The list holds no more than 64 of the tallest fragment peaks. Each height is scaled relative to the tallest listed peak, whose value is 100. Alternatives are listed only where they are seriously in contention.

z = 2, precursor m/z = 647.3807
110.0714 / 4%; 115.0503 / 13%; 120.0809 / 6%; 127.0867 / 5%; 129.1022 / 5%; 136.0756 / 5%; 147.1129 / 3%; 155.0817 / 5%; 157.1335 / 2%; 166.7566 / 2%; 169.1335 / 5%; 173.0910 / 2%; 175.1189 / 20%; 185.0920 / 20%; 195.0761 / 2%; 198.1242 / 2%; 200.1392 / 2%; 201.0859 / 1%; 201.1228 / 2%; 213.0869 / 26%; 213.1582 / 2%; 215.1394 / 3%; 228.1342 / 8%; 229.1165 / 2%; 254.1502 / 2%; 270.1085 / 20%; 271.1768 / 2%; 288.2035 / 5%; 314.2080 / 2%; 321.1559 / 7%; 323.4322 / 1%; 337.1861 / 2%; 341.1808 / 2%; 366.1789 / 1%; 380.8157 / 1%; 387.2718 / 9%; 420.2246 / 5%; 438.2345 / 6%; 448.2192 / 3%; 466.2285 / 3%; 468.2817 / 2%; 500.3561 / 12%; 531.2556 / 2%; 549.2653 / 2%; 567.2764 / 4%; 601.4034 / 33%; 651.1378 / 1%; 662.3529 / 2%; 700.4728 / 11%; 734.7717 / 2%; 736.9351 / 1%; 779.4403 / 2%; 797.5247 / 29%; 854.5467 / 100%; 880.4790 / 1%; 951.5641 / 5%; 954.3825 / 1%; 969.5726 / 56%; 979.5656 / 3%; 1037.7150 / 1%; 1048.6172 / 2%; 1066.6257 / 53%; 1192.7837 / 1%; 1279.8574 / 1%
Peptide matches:
1. [+43.0058]-ALPDGPVTIVIR	high
PTMs: carbamylation on the N-terminus | Molecular formula: C58H100N16O17 | Monoisotopic mass: 1292.7452 Da | Precursor mass error: +1.2 ppm | Matched intensity: 83% | Source protein: Pro-interleukin-16 (IL16, Q14005) | Protein positions: 1306-1317 | Organism: Homo sapiens | Measured neutral mass: 1292.747 Da
Ion assignments:
110.0714 / 4% ?; 115.0503 / 13% b1; 120.0809 / 6% ?; 127.0867 / 5% GP-CO internal; 129.1022 / 5% ?; 136.0756 / 5% ?; 147.1129 / 3% ?; 155.0817 / 5% GP internal; 157.1335 / 2% ?; 166.7566 / 2% ?; 169.1335 / 5% ?; 173.0910 / 2% ?; 175.1189 / 20% y1; 185.0920 / 20% PD-CO internal; 195.0761 / 2% ?; 198.1242 / 2% ?; 200.1392 / 2% a2; 201.0859 / 1% ?; 201.1228 / 2% VT internal; 213.0869 / 26% PD internal; 213.1582 / 2% IV internal; 215.1394 / 3% TI internal; 228.1342 / 8% b2; 229.1165 / 2% ?; 254.1502 / 2% GPV internal; 270.1085 / 20% PDG internal; 271.1768 / 2% y2-NH3; 288.2035 / 5% y2; 314.2080 / 2% VTI internal; 321.1559 / 7% ?; 323.4322 / 1% ?; 337.1861 / 2% ?; 341.1808 / 2% ?; 366.1789 / 1% ?; 380.8157 / 1% ?; 387.2718 / 9% y3; 420.2246 / 5% ?; 438.2345 / 6% ?; 448.2192 / 3% ?; 466.2285 / 3% PDGPV internal; 468.2817 / 2% ?; 500.3561 / 12% y4; 531.2556 / 2% ?; 549.2653 / 2% ?; 567.2764 / 4% PDGPVT internal; 601.4034 / 33% y5; 651.1378 / 1% ?; 662.3529 / 2% ?; 700.4728 / 11% y6; 734.7717 / 2% ?; 736.9351 / 1% ?; 779.4403 / 2% ?; 797.5247 / 29% y7; 854.5467 / 100% y8; 880.4790 / 1% ?; 951.5641 / 5% y9-H2O; 954.3825 / 1% ?; 969.5726 / 56% y9; 979.5656 / 3% ?; 1037.7150 / 1% ?; 1048.6172 / 2% y10-H2O; 1066.6257 / 53% y10; 1192.7837 / 1% ?; 1279.8574 / 1% ?

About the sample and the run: Organism: Homo sapiens. Experimental condition: clinical group: histologically normal; time: adult; material: CD4+ T cells; extract: basic reversed-phase peptide fractionation; method: basic reversed-phase fractionation, LTQ Orbitrap Velos; fraction: 19. Protease: trypsin. Fragmentation was done with HCD.